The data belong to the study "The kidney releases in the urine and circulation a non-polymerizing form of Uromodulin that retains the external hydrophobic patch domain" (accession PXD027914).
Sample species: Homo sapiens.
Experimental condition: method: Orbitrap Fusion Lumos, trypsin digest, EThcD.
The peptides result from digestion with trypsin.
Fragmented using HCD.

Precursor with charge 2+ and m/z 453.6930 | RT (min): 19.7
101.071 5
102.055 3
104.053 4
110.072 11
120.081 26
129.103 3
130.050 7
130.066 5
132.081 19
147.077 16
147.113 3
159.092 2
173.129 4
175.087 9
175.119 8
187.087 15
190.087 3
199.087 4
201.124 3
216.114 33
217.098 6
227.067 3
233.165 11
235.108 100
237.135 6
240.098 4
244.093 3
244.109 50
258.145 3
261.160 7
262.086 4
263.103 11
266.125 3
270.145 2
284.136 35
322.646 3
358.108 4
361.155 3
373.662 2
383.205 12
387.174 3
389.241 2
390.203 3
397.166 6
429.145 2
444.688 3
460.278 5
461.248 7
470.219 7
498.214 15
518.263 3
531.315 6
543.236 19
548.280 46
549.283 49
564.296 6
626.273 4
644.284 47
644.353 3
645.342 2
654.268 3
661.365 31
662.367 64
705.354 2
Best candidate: DFTC(cam)VHQ
Match confidence: 0.98
Monoisotopic mass: 905.3702 Da; Error: +1.4 ppm; Share of listed intensity explained: 42%; Cleavages seen: 5 of 6; From protein: Plasma protease C1 inhibitor (SERPING1, P05155); Residues: 202-208; Observed mass: 905.371 Da; Specificity: one end was not made by the enzyme
Fragment assignments: a2 at 235.108 | y5 at 644.284 | y2 at 284.136 | imm(F) at 120.081 | y4 at 543.236 | y1 at 147.077 | internal-TC(cam)VH at 498.214 | y3 at 383.205 | b2 at 263.103 | imm(H) at 110.072 | y1-NH3 at 130.050 | internal-C(cam)VH at 397.166 | imm(Q) at 101.071 | y5-H2O at 626.273 | prec-H2O^2+ at 444.688 | y2-H2O at 266.125 | y6-H2O^2+ at 387.174 | internal-TC(cam)V at 361.155 | y5^2+ at 322.646